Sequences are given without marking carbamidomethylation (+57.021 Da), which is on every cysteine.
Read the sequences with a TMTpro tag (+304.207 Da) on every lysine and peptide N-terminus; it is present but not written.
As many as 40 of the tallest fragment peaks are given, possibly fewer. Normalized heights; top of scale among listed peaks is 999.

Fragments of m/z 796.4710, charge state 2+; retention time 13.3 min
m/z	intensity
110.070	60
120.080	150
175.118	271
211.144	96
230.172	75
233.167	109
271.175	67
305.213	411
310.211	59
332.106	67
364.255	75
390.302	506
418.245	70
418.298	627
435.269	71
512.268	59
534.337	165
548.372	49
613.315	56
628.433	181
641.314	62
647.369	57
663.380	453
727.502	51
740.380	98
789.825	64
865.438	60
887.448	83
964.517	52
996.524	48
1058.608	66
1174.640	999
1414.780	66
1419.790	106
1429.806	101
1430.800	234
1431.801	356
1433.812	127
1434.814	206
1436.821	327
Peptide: LPLVSDEVFIR - 0.99
PTMs: only the fixed ones; Molecular formula: C68[13C]7H123N15[15N]2O20; Calculated mass: 1590.9306 Da; Precursor mass error: -2.0 ppm; Matched intensity: 66%; Organism: Homo sapiens; Cleavage: one end was not made by the enzyme; Residues whose order the peaks leave open: P2-L3, S5-D6, F9-I10
Annotation:
110.070	60	none
120.080	150	immonium F
175.118	271	y1
211.144	96	int. PL
230.172	75	none
233.167	109	none
271.175	67	y2-NH3
305.213	411	whole tag
310.211	59	int. PLV
332.106	67	int. SDE
364.255	75	none
390.302	506	a1
418.245	70	y3-NH3
418.298	627	b1
435.269	71	y3
512.268	59	int. PLVSD
534.337	165	y4
548.372	49	none
613.315	56	none
628.433	181	b3
641.314	62	int. PLVSDE
647.369	57	none
663.380	453	y5
727.502	51	b4
740.380	98	none
789.825	64	none
865.438	60	y7
887.448	83	none
964.517	52	none
996.524	48	none
1058.608	66	b7
1174.640	999	y10
1414.780	66	none
1419.790	106	none
1429.806	101	none
1430.800	234	none
1431.801	356	none
1433.812	127	none
1434.814	206	none
1436.821	327	none

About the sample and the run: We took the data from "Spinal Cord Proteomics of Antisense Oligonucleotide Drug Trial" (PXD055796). Species of origin: Homo sapiens. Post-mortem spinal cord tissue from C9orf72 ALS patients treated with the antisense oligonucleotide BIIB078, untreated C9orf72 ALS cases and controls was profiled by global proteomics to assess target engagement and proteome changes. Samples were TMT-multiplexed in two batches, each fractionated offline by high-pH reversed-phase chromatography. The proteins underwent trypsin digestion. Measured on Orbitrap Astral (HCD).